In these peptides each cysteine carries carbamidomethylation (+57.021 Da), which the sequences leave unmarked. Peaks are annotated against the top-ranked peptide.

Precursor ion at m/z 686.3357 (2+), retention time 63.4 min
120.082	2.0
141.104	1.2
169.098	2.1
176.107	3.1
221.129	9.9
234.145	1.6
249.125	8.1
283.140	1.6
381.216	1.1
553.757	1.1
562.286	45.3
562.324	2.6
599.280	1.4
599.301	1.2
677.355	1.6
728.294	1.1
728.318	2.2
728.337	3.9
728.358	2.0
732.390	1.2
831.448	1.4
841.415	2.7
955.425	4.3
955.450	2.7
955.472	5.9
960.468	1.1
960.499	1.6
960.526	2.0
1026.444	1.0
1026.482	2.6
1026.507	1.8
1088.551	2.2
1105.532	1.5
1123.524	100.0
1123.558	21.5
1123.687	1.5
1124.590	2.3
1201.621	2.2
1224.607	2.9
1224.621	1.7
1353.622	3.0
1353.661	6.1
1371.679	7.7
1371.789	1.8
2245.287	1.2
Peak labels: y2 at 234.15, y3 at 381.22, y5 at 599.28, y6 at 728.34, y7 at 841.42, y8 at 955.45, y9 at 1026.48, y10 at 1123.56, y10++ at 562.29, y11 at 1224.61, b2 at 249.13, y10-H2O at 1105.53, y10-NH3++ at 553.76, a2 at 221.13, parent at 1371.68, internal PAN at 283.14, immonium F at 120.08
Call: FTPANIESMFSK
Assignment confidence: confident
Mods: none | Elemental formula: C62H94N14O19S | Precursor error: +2.0 ppm | Share of listed intensity explained: 42% | Bonds covered: 9 of 11 | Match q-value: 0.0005 | Precursor neutral mass: 1370.657 Da

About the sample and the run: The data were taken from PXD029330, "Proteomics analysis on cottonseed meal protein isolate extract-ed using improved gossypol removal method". The sample material stems from Gossypium hirsutum. The sample: material: cottonseed meal protein isolate; treatment: gossypol removal (phosphoric acid in ethanol). The peptides come from proteins digested with trypsin. The peptides were measured on TripleTOF 6600.